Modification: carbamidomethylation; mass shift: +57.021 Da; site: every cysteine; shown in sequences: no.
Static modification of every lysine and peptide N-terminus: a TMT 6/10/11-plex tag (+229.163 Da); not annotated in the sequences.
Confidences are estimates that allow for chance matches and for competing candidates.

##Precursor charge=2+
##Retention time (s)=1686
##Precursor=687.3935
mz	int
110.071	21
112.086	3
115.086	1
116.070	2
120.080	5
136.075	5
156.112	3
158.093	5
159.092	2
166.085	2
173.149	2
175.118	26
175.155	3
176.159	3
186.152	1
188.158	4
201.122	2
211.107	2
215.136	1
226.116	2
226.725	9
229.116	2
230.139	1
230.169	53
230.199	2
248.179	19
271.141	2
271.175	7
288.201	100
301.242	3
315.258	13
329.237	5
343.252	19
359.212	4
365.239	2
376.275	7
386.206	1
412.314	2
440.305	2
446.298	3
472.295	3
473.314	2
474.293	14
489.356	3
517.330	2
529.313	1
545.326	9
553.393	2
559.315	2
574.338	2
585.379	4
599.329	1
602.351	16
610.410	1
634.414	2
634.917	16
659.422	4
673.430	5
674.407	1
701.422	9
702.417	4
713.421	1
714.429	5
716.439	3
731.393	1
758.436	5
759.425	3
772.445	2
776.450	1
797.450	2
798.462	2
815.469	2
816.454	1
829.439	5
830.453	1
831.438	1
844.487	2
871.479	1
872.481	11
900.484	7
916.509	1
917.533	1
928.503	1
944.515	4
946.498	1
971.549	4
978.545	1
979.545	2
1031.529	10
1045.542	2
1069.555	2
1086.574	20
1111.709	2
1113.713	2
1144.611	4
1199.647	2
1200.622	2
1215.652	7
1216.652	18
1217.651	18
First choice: LMAGVGNVDIR 90%
Error: +1.8 ppm
Explained intensity: 59%
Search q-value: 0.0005
Source protein: V-type proton ATPase subunit F (VHA-F, Q9ZQX4)
Protein positions: 28-38
Taxon: Arabidopsis thaliana
Precursor neutral mass: 1372.772 Da
Termini: one end was not made by the enzyme
Residues whose order the peaks leave open: none
Ion assignments: y2 at 288.201, cleaved tag at 230.169, y1 at 175.118, b9 at 1086.574, b1 at 343.252, b4 at 602.351, b2 at 474.293, a1 at 315.258, b7 at 872.481, y10 at 1031.529, b3 at 545.326, b5 at 701.422, y9 at 900.484, y2-NH3 at 271.175, y1-NH3 at 158.093, y8 at 829.439, b6 at 758.436, a5 at 673.430, b8 at 971.549, b5 isotope at 702.417, imm(R-NH3) at 112.086, a2 at 446.298, int. DI-CO at 201.122, b10 at 1199.647, a3 at 517.330, a7 at 844.487, b9-NH3 at 1069.555, int. DI at 229.116, int. VGN at 271.141, y3-NH3 at 386.206, y8 isotope at 830.453

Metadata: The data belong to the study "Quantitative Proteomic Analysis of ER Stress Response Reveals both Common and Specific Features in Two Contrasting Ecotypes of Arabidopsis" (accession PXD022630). The sample was obtained from Arabidopsis thaliana. Whole 9-day-old seedlings treated 12 h with 5 µg/mL tunicamycin or untreated; urea lysis, TCA precipitation, trypsin digestion, TMT labelling, high-pH reverse-phase fractionation, nanoLC-MS/MS on Q Exactive Plus. Sample conditions: material: whole seedlings. Protein digestion was performed with trypsin. The experiment used HCD for fragmentation.